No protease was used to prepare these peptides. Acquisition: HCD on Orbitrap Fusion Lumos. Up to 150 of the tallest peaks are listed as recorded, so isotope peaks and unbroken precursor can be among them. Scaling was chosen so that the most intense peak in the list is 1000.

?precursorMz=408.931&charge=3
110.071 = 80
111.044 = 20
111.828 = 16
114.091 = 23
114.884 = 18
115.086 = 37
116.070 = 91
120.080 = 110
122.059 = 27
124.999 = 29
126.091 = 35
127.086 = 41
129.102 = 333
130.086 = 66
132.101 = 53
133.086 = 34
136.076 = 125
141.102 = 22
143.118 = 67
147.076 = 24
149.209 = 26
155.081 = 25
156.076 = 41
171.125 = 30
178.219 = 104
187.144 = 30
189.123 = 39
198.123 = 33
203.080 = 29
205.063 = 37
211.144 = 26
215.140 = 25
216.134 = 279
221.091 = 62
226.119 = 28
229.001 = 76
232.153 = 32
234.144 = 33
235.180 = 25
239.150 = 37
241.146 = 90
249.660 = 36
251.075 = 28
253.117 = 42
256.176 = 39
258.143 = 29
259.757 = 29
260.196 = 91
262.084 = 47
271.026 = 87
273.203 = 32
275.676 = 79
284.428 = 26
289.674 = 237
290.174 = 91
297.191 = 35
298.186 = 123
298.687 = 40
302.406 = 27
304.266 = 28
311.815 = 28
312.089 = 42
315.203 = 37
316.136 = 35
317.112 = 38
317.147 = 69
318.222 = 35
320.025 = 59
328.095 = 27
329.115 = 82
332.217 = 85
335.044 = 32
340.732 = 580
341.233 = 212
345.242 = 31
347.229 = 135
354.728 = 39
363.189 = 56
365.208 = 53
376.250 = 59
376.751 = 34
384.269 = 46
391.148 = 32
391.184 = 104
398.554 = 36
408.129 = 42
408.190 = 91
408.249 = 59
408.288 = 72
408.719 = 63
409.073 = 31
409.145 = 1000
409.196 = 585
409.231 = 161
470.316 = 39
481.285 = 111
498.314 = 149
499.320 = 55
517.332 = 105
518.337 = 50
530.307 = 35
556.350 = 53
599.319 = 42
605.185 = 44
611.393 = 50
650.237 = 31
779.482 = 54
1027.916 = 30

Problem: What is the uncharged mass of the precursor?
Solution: Evaluating 3 × (m/z − 1.00728) gives 1223.771 Da.

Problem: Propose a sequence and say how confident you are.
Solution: {"VRKNPLAVSKI": 0.99}

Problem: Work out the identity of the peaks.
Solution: [(114.091, "y1-H2O"), (120.080, "b2-NH3^2+"), (132.101, "y1"), (215.140, "y4-NH3^2+"), (239.150, "b2-NH3"), (241.146, "b4-NH3^2+"), (249.660, "b4^2+"), (256.176, "b2"), (258.143, "int. AVS"), (260.196, "y2"), (289.674, "b5-NH3^2+"), (290.174, "b5-NH3^2+ isotope"), (297.191, "int. VSK-H2O"), (298.186, "b5^2+"), (298.687, "b5^2+ isotope"), (315.203, "int. VSK"), (347.229, "y3"), (354.728, "b6^2+"), (384.269, "b3"), (470.316, "a4"), (481.285, "b4-NH3"), (498.314, "b4"), (499.320, "b4 isotope"), (517.332, "y5"), (518.337, "y5 isotope"), (779.482, "b7")]

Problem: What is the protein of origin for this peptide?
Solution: 2-Hydroxyacid oxidase 1 (HAO1, Q9UJM8), residues 360 to 370.

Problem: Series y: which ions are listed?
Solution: y1, y2, y3 and y5.

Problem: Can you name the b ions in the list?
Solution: b2, b3, b4, b5, b6 and b7.